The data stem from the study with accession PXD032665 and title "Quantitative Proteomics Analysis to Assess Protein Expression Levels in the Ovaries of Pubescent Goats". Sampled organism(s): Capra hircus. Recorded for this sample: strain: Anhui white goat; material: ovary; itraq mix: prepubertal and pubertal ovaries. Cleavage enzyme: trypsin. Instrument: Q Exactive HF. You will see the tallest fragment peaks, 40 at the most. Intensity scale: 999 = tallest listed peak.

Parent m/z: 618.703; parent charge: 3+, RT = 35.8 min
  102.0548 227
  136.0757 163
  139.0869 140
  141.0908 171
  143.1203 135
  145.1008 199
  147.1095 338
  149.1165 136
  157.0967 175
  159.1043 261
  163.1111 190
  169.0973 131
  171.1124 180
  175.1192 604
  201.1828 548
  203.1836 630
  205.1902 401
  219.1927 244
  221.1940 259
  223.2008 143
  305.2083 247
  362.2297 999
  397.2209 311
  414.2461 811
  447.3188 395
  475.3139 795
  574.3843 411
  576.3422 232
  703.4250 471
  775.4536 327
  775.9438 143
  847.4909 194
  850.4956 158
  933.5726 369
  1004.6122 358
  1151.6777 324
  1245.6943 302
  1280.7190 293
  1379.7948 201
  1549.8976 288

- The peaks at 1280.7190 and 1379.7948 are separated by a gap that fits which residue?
  The two peaks differ by 99.0758; this matches valine (V), residue mass 99.0684.

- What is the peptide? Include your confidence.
  [iTRAQ8plex]-GIVEFASK[iTRAQ8plex]PAAR
Match confidence: very strong

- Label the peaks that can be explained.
  175.1192 -> y1 +R, 414.2461 -> y4 +PAA, 933.5726 -> y6 +SK[iTRAQ8plex], 1004.6122 -> y7 +A, 1151.6777 -> y8 +F, 576.3422 -> y8^2+, 1280.7190 -> y9 +E, 1379.7948 -> y10 +V, 362.2297 -> b1 +[iTRAQ8plex]-G, 475.3139 -> b2 +I, 574.3843 -> b3 +V, 703.4250 -> b4 +E, 850.4956 -> b5 +F, 397.2209 -> y4-NH3, 447.3188 -> a2, 169.0973 -> internal PA, 102.0548 -> imm(E), 305.2083 -> tag ion

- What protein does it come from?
  Splicing factor proline and glutamine rich (SFPQ, A0A452FS13), residues 418 to 429; number of other genes with the same peptide: 1.

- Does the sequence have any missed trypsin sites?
  None present.

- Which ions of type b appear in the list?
  b1, b2, b3, b4 and b5.